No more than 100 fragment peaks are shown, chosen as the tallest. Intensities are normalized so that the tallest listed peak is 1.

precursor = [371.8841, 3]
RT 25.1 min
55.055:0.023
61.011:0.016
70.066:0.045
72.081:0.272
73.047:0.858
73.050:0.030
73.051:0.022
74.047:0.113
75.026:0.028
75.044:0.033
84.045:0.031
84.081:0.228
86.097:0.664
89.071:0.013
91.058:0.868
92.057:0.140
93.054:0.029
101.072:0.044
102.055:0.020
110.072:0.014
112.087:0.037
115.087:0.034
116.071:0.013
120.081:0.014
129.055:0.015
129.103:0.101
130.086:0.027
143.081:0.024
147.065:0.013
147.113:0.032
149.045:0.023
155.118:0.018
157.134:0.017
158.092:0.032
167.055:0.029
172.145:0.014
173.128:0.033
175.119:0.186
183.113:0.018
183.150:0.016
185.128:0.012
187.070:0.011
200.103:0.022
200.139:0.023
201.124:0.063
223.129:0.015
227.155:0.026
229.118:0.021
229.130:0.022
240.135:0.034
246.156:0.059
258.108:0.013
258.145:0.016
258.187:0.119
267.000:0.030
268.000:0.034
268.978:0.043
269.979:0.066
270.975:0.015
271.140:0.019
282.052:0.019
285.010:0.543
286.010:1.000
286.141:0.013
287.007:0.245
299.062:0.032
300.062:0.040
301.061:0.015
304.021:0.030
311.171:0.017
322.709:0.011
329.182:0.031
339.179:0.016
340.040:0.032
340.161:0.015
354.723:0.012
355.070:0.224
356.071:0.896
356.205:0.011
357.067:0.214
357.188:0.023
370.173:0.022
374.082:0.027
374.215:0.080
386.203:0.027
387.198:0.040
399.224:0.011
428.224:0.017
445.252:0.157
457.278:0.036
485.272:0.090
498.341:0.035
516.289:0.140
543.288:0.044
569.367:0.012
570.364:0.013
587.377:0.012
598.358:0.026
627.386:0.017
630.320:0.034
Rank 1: KAEGVLAAQAR
ID confidence: 99%
PTMs: none | Monoisotopic mass: 1112.6302 Da | Precursor mass error: +0.2 ppm | Cleavages seen: 9 of 10 | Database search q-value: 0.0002 | Neutral mass: 1112.630 Da | Residues the ladder does not order: K1-A2
Assigned peaks: {"y1": 175.119, "y2": 246.156, "y3": 374.215, "y4": 445.252, "y4 2+": 223.129, "y5": 516.289, "b2": 200.139, "b3": 329.182, "b4": 386.203, "b5": 485.272, "b6": 598.358, "y1-NH3": 158.092, "y2-NH3": 229.130, "y3-H2O": 356.205, "y3-NH3": 357.188, "y4-NH3": 428.224, "b2-NH3": 183.113, "b3-H2O": 311.171, "a2": 172.145, "a5": 457.278, "a6": 570.364, "internal-AEG": 258.108, "internal-AAQ": 271.140, "internal-EGV": 286.141, "internal-EGVL": 399.224, "imm V": 72.081, "imm E-H2O": 84.045, "imm K-NH3": 84.081, "imm L/I": 86.097, "imm Q": 101.072, "imm E": 102.055, "imm R-NH3": 112.087}

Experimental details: Taxonomy: Rattus norvegicus. Sample details: strain: Wistar; material: cerebrospinal fluid extracellular vesicles; extract: size-exclusion EV isolation, RIPA lysis, tryptic digest. Cleaved with trypsin. Which instrument? Q Exactive HF-X.